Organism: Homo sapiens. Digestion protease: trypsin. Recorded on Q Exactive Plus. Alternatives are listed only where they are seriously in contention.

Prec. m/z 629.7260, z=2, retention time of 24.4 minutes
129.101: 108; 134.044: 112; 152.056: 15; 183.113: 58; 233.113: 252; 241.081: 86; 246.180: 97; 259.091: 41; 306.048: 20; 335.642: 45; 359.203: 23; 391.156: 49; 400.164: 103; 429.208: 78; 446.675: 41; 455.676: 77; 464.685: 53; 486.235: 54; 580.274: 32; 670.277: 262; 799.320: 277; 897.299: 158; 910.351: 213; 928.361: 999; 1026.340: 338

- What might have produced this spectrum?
  KGAGDGS(+79.97)DEEVD
P(correct): 0.99
Alternative assignments: none close

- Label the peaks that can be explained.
  y1 = 134.044, y2 = 233.113, EE-H2O internal = 241.081, EE internal = 259.091, b8-H3PO4++ = 335.642, b9-H3PO4++ = 400.164, b5 = 429.208, b10-H3PO4++ = 464.685, b6 = 486.235, b8-H3PO4 = 670.277, b9-H3PO4 = 799.320, b9 = 897.299, b10-H3PO4 = 928.361, b10 = 1026.340

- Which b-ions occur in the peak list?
  b5, b6, b9 and b10.

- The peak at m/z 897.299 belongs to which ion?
  Peak m/z 897.299 -> b9: the first 9 residues (KGAGDGSDE), charge 1+.